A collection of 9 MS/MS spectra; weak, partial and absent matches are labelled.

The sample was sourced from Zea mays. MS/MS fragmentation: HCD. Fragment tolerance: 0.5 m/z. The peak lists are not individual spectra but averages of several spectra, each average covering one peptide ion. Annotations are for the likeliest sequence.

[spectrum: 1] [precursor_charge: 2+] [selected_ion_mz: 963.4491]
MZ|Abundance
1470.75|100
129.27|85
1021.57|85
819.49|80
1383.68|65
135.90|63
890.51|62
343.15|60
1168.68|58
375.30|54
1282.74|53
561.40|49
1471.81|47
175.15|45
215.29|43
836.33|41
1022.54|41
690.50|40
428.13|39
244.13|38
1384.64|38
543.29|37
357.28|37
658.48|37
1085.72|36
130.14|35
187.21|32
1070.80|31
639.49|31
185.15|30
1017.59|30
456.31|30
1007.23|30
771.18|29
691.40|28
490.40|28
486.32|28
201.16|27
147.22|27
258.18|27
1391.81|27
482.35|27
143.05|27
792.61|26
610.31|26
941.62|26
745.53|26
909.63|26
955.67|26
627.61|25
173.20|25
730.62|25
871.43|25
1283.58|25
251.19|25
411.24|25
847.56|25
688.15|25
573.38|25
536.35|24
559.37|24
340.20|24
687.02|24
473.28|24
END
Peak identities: y1+ (175.15), y3+ (375.30), y4+ (490.40), y5+ (561.40), y6+ (690.50), y7+ (819.49), y8+ (890.51), y9+ (1021.57), y10+ (1168.68), y11+ (1282.74), y12+ (1383.68), y13+ (1470.75), y14++ (792.61), b2+ (215.29), b3+ (343.15), b4+ (456.31), b5+ (543.29), y4-NH3+ (473.28), y15-H2O++ (847.56), a2+ (187.21), y9+ isotope (1022.54), y11+ isotope (1283.58), y12+ isotope (1384.64), y13+ isotope (1471.81)
Proposed peptide: VDQLSTNFMAEEADSLR [almost certain, 99%]
Matched intensity: 48% | Residues whose order the peaks leave open: V1-D2, S15-L16

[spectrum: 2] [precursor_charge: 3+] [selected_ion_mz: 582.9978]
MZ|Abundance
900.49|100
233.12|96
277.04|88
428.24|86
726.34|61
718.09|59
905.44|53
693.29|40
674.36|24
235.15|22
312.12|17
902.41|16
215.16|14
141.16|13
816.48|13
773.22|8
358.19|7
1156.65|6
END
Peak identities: y6+ (674.36), y8+ (900.49), y10+ (1156.65), y12++ (718.09)
Proposed peptide: VNVYDKKPELFGPLK [highly likely, 90%]
Matched intensity: 26% | Residues whose order the peaks leave open: V1-V3, Y4-D5, P8-E9, L10-K15

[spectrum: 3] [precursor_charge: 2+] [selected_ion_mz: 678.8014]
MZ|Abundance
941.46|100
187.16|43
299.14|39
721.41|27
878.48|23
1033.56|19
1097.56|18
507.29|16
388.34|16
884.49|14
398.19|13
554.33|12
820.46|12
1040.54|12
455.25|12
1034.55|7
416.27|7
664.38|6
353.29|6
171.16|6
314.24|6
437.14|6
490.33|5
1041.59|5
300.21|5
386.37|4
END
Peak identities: y4+ (507.29), y7+ (884.49), y8+ (941.46), y9+ (1040.54), y10+ (1097.56), b5+ (416.27), y4-NH3+ (490.33), b4-H2O+ (299.14), b5-H2O+ (398.19), b6-H2O+ (455.25), b7-H2O+ (554.33), a5+ (388.34), y9+ isotope (1041.59)
Proposed peptide: SATGVGVMM(+15.99)NDMK [about even, 45%]; or SATGVGVM(+15.99)MNDMK [about even, 40%]
The site of the modification is ambiguous.

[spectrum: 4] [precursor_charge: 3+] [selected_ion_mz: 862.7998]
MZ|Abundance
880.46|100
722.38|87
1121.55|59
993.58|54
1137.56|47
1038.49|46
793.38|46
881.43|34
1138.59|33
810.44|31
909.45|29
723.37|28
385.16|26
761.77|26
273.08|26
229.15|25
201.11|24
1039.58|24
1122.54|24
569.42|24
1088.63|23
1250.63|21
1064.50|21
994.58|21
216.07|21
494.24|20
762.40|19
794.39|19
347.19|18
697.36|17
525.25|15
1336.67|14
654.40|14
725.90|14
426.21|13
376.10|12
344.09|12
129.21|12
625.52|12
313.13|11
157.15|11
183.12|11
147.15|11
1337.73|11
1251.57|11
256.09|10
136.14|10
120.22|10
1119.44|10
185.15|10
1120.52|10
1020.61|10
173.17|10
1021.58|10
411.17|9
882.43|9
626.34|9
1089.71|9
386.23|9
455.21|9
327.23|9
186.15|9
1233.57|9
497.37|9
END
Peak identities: y1+ (147.15), y3+ (347.19), y4+ (494.24), y5++ (313.13), y6+ (722.38), y7+ (793.38), y8+ (880.46), y9+ (993.58), y9++ (497.37), y10+ (1064.50), y11+ (1121.55), y12++ (625.52), y13+ (1336.67), b2+ (157.15), b4+ (385.16), b7+ (697.36), b8+ (810.44), b9+ (909.45), b10+ (1038.49), b11+ (1137.56), b12+ (1250.63), b15++ (761.77), b4+ isotope (386.23), y6+ isotope (723.37), y7+ isotope (794.39), y8+ isotope (881.43), y9+ isotope (994.58), b10+ isotope (1039.58), y11+ isotope (1122.54), b11+ isotope (1138.59), b12+ isotope (1251.57)
Proposed peptide: VGLDPNTLVEVISQGAISAPMFSLK [almost certain, 99%]
Matched intensity: 68% | Residues whose order the peaks leave open: V1-G2, L3-D4, P5-T7, S23-L24

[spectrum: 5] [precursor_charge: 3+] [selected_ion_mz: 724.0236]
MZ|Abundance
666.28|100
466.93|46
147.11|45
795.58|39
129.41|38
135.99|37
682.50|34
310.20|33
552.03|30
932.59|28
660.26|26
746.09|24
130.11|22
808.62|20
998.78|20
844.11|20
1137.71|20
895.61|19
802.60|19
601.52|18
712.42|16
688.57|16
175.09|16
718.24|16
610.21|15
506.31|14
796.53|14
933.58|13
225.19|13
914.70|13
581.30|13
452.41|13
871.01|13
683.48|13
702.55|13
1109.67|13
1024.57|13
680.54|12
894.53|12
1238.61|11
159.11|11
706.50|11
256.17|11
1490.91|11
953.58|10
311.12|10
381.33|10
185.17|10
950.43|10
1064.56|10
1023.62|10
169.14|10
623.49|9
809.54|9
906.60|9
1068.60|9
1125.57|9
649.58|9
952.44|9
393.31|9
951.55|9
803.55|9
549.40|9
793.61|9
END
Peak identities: y2+ (310.20), y3+ (381.33), y4+ (452.41), y5+ (581.30), y6+ (682.50), y8+ (932.59), y8++ (466.93), y10++ (552.03), y12++ (702.55), y13+ (1490.91), y13++ (746.09), y14++ (802.60), y15++ (871.01), y16++ (914.70), y16+++ (610.21), y17++ (950.43), y18++ (998.78), y18+++ (666.28), b2+ (175.09), b7+ (680.54), b9+ (953.58), b10+ (1068.60), b11+ (1125.57), b12+ (1238.61), b13++ (688.57), b17++ (895.61), y1-NH3+ (130.11), y14-H2O++ (793.61), y1+ or a2+ (147.11), y7+ or b15++ (795.58), prec-H2O+++ (718.24), imm. Y (135.99), imm. W (159.11), y6+ isotope (683.48), y8+ isotope (933.58)
Proposed peptide: SSPASHLSWDGIHLTEAAYK [almost certain, 99%]
Matched intensity: 66% | Residues whose order the peaks leave open: Y19-K20

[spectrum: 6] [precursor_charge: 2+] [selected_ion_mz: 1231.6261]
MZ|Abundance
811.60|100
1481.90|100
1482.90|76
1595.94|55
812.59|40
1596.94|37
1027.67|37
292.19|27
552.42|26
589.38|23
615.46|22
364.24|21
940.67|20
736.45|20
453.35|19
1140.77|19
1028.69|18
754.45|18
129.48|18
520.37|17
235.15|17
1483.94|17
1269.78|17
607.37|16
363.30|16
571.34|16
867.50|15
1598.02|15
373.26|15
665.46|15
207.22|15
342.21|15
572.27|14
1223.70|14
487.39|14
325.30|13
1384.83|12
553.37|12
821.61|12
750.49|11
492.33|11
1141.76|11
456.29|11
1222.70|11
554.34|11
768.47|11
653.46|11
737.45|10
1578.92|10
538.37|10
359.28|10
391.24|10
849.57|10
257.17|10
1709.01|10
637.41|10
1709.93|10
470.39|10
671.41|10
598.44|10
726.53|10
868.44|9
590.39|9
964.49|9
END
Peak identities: y3+ (359.28), y4+ (487.39), y5+ (615.46), y7+ (811.60), y8+ (940.67), y9+ (1027.67), y10+ (1140.77), y11+ (1269.78), y12+ (1384.83), y13+ (1481.90), y14+ (1595.94), y15+ (1709.01), b2+ (235.15), b3+ (292.19), b4+ (391.24), b5+ (492.33), b6+ (607.37), b7+ (754.45), b8+ (867.50), y4-NH3+ (470.39), y5-NH3+ (598.44), y14-NH3+ (1578.92), b4-H2O+ (373.26), b6-H2O+ (589.38), b7-H2O+ (736.45), b8-H2O+ (849.57), b9-NH3+ (964.49), a2+ (207.22), a4+ (363.30), a7+ (726.53), prec-H2O++ (1222.70), b6-H2O+ isotope (590.39), b7-H2O+ isotope (737.45), y7+ isotope (812.59), b8+ isotope (868.44), y9+ isotope (1028.69), y10+ isotope (1141.76), y13+ isotope (1482.90), y14+ isotope (1596.94), y15+ isotope (1709.93)
Proposed peptide: SFGVTDFINPDELSEPVQQVIK [almost certain, 99%]
Matched intensity: 73% | Residues whose order the peaks leave open: S1-F2, P16-V17, V20-K22

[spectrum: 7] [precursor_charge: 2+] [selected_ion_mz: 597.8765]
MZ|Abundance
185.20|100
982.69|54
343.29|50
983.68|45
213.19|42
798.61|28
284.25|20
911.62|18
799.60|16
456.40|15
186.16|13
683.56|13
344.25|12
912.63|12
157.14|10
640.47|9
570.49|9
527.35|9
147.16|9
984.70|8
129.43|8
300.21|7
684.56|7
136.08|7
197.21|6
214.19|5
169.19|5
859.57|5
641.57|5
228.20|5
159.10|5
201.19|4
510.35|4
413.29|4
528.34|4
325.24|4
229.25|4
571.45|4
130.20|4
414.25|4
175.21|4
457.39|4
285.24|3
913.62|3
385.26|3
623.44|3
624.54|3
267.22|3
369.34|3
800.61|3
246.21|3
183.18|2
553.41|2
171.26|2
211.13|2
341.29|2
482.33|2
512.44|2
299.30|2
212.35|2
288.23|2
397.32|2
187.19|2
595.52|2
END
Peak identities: y1+ (147.16), y2+ (246.21), y3+ (343.29), y4+ (456.40), y5+ (570.49), y6+ (683.56), y7+ (798.61), y8+ (911.62), y9+ (982.69), b2+ (213.19), b3+ (284.25), b4+ (397.32), b5+ (512.44), y2-H2O+ (228.20), y3-H2O+ (325.24), y5-NH3+ (553.41), a2+ (185.20), a4+ (369.34), y4+ isotope (457.39), y5+ isotope (571.45), y6+ isotope (684.56), y7+ isotope (799.60), y8+ isotope (912.63)
Proposed peptide: VIALDINLPVK [almost certain, 99%]
Matched intensity: 64% | Residues whose order the peaks leave open: V1-I2

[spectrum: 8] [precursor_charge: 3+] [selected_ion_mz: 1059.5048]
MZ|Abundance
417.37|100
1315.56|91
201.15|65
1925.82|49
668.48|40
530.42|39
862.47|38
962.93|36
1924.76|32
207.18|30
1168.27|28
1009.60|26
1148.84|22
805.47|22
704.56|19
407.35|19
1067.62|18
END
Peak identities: y6+ (668.48), y7+ (805.47), y8+ (862.47), y9+ (1009.60), y17+ (1924.76), y21++ (1148.84), y24++ (1315.56), b2+ (201.15), b10+ (1067.62), y22-H2O++ (1168.27), b4-H2O+ (417.37), b5-H2O+ (530.42), a4+ (407.35), y17++ or b18++ (962.93)
Proposed peptide: SISFIYIGADGKPYEEGPWGFGHAGTEYK [highly likely, 90%]
Matched intensity: 85% | Residues whose order the peaks leave open: S1-I2, S3-I5, Y6-G8, A9-D10, G11-K12, P13-G20, A24-K29

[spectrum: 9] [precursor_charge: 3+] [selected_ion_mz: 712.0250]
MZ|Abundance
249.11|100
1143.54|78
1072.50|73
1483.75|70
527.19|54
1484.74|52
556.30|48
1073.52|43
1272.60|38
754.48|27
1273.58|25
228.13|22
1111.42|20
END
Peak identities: y9+ (1072.50), y10+ (1143.54), y11+ (1272.60), y13+ (1483.75), y9+ isotope (1073.52), y11+ isotope (1273.58), y13+ isotope (1484.74)
Proposed peptide: VGYIAFPNEADGFHDQLLK [about even, 60%]